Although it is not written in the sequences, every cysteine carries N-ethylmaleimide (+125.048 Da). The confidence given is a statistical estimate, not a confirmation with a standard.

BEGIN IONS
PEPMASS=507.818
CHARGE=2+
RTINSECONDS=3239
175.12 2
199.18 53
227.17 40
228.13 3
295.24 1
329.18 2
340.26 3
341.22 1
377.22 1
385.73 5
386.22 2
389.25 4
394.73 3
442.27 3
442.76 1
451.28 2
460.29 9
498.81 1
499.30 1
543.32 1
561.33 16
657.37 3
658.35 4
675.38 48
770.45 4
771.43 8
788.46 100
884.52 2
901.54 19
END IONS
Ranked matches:
1) ILLNTATLR, confident
Formula: C45H83N13O13
Intensity explained: 99%
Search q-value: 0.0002
Precursor neutral mass: 1013.621 Da
Order not shown by the fragments: T7-L8
What each peak is: 788.46 y_7 | 199.18 a_2 | 675.38 y_6 | 227.17 b_2 | 901.54 y_8 | 561.33 y_5 | 460.29 y_4 | 771.43 y_7-NH3 | 385.73 y_7-H2O^2+ | 770.45 y_7-H2O | 389.25 y_3 | 658.35 y_6-NH3 | 657.37 y_6-H2O | 340.26 b_3 | 228.13 int. LN | 394.73 y_7^2+ | 329.18 y_6-H2O^2+ | 451.28 y_8^2+ | 175.12 y_1 | 386.22 y_7-NH3^2+ | 884.52 y_8-NH3 | 498.81 p-H2O^2+ | 499.30 p-NH3^2+ | 442.76 y_8-NH3^2+ | 543.32 y_5-H2O | 341.22 int. LLN

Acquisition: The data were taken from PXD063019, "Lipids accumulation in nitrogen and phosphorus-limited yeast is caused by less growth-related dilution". Species listed for the study: Yarrowia lipolytica and Rhodotorula toruloides. The sample: strain: IFO0880; material: cells; method: label-free data-dependent acquisition, Orbitrap Fusion Lumos. Digestion enzyme: trypsin. The method of fragmentation was HCD.